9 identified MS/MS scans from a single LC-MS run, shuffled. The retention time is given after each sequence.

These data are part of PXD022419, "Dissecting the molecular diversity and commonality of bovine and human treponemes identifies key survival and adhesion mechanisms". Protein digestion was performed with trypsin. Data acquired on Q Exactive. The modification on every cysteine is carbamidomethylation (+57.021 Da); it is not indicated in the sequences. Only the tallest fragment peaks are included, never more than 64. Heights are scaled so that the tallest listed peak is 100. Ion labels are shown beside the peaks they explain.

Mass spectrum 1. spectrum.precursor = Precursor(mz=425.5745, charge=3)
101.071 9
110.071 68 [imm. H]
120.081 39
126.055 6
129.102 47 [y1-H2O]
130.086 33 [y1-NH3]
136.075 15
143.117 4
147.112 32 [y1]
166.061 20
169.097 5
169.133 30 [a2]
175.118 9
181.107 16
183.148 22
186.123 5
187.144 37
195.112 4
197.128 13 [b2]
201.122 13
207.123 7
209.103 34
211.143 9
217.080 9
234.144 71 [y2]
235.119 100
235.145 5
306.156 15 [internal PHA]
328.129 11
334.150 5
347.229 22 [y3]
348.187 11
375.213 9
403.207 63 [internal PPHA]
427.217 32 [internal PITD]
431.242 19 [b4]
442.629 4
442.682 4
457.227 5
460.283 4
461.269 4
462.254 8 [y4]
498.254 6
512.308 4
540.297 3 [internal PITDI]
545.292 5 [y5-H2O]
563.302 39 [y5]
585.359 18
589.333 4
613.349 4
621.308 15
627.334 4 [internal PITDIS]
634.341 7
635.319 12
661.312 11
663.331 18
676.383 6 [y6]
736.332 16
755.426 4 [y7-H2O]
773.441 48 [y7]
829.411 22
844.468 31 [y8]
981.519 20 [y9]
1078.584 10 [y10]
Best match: VPPHAPITDISK
P(correct): 99%
tR = 33.9 min

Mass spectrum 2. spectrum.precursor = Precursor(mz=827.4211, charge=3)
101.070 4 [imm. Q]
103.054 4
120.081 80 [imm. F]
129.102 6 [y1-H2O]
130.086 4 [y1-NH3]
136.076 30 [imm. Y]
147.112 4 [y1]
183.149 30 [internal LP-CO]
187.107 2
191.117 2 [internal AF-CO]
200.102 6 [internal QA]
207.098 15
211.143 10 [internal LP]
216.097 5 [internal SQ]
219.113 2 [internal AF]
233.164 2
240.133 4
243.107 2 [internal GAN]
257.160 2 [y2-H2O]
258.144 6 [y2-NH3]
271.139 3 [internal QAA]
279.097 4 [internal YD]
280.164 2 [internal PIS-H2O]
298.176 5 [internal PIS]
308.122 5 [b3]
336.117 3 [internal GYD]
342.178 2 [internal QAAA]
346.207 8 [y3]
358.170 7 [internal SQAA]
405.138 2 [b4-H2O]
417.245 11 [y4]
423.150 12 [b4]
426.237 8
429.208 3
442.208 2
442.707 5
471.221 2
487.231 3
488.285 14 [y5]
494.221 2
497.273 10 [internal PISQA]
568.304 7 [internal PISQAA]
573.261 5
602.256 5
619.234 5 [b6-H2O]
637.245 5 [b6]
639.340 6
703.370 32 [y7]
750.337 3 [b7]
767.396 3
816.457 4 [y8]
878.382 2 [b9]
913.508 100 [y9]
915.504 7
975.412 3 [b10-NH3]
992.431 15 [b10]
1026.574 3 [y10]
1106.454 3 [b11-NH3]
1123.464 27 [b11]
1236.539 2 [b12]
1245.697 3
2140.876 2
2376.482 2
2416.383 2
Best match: SGYDVDLGANMIAFLPISQAAAQK
P(correct): 99%
tR = 82.5 min

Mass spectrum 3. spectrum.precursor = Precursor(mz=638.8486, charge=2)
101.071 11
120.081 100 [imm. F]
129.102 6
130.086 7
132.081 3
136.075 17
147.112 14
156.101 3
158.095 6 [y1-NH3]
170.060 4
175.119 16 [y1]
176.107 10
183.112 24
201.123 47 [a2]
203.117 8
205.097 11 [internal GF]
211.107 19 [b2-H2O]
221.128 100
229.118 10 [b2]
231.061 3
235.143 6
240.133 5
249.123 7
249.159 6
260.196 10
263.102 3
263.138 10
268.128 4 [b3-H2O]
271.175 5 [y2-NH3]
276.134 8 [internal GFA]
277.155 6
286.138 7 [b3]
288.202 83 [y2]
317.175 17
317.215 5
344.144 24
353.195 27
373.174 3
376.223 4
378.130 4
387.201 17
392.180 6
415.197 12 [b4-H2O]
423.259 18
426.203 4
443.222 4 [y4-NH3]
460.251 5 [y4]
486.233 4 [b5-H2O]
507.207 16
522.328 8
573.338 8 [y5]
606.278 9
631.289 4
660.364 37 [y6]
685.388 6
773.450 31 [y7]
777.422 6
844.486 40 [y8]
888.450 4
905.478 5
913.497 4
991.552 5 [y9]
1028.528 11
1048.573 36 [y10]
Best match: EVGFALSLGDLR
P(correct): 99%
Likely interfering peptide: TFDDLYVYLK (2+), giving 147.11 y1, 249.12 b2, 260.20 y2, 423.26 y3, 522.33 y4, 685.39 y5, 913.50 y7, 1028.53 y8
tR = 68.9 min

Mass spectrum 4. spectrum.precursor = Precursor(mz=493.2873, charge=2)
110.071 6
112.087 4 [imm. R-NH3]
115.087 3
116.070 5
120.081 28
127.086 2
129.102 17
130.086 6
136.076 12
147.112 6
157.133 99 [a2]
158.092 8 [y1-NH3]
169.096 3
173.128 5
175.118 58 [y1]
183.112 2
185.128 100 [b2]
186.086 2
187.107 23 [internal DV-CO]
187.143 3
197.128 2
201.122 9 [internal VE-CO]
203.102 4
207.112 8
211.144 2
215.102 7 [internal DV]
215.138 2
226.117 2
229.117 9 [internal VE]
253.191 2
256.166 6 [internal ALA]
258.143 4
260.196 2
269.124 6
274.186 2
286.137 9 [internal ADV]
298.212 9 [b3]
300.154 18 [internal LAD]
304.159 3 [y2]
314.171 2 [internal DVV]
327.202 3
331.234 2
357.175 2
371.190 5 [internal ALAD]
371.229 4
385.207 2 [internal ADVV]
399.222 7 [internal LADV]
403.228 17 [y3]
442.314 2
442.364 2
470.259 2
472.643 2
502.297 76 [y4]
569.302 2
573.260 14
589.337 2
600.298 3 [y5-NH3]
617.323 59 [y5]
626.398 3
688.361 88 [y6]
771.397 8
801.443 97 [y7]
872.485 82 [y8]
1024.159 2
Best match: IALADVVER
P(correct): 99%
tR = 50.2 min

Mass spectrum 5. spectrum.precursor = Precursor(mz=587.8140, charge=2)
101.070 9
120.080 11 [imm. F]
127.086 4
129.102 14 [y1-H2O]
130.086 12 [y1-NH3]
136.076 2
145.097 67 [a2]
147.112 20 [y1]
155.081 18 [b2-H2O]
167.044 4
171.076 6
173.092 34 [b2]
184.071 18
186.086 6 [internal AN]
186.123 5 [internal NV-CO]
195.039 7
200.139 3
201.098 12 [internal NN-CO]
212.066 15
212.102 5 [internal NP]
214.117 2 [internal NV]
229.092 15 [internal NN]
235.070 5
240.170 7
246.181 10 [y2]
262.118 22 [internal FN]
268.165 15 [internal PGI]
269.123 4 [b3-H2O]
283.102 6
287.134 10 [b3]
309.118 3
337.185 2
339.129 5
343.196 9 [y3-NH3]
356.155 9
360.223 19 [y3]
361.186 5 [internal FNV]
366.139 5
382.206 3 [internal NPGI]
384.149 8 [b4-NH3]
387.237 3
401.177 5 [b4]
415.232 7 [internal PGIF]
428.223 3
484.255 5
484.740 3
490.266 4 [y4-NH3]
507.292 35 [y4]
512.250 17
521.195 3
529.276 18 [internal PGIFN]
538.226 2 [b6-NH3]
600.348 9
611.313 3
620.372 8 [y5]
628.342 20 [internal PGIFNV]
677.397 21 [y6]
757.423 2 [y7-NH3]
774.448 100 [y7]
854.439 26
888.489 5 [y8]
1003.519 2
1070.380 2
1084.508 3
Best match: TANNPGIFNVK
P(correct): 99%
tR = 44.0 min

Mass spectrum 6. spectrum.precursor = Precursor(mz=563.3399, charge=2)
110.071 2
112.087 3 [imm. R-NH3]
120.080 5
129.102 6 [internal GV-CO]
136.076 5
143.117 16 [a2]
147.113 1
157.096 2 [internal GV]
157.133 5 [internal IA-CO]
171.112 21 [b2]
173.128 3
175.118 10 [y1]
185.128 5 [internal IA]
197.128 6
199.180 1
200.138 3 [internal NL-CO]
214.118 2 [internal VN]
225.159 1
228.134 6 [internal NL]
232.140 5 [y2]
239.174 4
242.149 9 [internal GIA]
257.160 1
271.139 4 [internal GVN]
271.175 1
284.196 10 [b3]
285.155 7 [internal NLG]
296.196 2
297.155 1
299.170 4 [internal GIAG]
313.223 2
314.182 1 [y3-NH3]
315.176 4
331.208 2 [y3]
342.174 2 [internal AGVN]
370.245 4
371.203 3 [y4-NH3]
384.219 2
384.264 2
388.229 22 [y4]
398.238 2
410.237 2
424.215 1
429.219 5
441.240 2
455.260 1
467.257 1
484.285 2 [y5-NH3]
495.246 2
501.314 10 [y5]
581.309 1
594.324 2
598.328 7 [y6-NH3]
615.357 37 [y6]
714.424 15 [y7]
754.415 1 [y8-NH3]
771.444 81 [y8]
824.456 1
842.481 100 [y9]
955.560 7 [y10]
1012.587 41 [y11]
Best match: IGIAGVNLGVGR
P(correct): 99%
tR = 57.4 min

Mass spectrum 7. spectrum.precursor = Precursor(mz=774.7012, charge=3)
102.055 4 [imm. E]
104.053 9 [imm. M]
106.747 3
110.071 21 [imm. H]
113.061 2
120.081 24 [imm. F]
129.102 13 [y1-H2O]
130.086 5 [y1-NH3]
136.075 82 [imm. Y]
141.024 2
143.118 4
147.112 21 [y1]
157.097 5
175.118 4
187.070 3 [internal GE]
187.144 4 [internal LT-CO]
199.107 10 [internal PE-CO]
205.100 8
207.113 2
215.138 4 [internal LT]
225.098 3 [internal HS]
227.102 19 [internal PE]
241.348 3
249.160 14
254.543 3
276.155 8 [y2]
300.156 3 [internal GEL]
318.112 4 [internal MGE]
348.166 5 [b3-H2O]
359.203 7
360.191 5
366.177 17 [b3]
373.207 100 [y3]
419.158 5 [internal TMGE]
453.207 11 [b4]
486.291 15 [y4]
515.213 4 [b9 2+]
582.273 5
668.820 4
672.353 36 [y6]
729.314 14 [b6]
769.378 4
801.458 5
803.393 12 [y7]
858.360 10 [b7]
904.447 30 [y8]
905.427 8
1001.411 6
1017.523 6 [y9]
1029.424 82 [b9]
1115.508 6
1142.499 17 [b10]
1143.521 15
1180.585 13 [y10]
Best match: DIHSFEENGIYLTMGELPEK
P(correct): 99%
tR = 69.0 min

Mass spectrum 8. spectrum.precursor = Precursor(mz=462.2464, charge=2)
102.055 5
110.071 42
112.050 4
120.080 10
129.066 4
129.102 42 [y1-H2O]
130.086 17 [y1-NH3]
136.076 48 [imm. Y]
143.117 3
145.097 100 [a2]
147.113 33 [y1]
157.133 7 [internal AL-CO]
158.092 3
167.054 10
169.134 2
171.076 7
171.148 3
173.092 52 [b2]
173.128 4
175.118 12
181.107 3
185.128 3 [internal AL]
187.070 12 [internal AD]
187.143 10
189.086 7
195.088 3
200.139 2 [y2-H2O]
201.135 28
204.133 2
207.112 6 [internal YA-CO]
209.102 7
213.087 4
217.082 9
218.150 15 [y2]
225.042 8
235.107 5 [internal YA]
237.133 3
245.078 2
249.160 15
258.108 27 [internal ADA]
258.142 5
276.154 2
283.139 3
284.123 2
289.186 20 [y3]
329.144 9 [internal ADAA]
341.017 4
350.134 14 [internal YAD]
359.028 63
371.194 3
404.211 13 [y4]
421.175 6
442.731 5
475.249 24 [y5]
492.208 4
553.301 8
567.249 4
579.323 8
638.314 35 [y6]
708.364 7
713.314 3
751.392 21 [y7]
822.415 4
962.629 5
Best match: TALYADAAK
P(correct): 99%
tR = 30.6 min

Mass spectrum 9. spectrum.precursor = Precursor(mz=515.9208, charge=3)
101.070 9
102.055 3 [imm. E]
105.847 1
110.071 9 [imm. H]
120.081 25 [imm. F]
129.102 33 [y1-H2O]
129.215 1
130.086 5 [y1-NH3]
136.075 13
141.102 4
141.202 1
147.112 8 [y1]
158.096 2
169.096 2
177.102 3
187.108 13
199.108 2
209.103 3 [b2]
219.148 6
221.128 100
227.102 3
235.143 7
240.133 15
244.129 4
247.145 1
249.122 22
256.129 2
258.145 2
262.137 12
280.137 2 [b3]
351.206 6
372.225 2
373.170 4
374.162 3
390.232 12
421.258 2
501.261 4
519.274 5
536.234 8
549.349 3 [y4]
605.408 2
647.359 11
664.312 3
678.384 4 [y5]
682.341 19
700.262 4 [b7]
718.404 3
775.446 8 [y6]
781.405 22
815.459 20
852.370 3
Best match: HAAM[+15.9949]SADAPEFVRK
P(correct): 99%
Likely interfering peptide: TFVYEKDK (2+), giving 249.12 b2, 262.14 y2, 390.23 y3, 519.27 y4, 682.34 y5, 781.41 y6
tR = 26.3 min